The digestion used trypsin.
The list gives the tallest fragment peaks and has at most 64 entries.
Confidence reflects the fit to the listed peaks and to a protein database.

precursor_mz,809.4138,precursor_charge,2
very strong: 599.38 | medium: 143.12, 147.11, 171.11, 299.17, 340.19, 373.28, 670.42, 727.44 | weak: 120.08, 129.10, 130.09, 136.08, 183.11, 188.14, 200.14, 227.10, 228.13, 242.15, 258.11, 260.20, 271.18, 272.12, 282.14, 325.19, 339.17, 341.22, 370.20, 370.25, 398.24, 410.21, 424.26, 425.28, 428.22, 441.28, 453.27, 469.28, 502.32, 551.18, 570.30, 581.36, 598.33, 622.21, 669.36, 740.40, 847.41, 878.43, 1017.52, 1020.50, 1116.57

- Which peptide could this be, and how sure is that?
  GLQVAEAAC(+47.98)GAPELLK (90%)

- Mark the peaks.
  y1-H2O = 129.10 | y1-NH3 = 130.09 | a2 = 143.12 | y1 = 147.11 | b2 = 171.11 | internal-QV-CO = 200.14 | internal-PE = 227.10 | internal-QV = 228.13 | internal-LQ = 242.15 | y2 = 260.20 | a3 = 271.18 | internal-AEA = 272.12 | b3-NH3 = 282.14 | b3 = 299.17 | internal-PEL = 340.19 | internal-LQV = 341.22 | y3 = 373.28 | b4 = 398.24 | internal-QVAE = 428.22 | a5 = 441.28 | internal-PELL = 453.27 | b5 = 469.28 | y4 = 502.32 | y5-H2O = 581.36 | b6 = 598.33 | y5 = 599.38 | b7 = 669.36 | y6 = 670.42 | y7 = 727.44 | b8 = 740.40 | y8 = 878.43 | y10 = 1020.50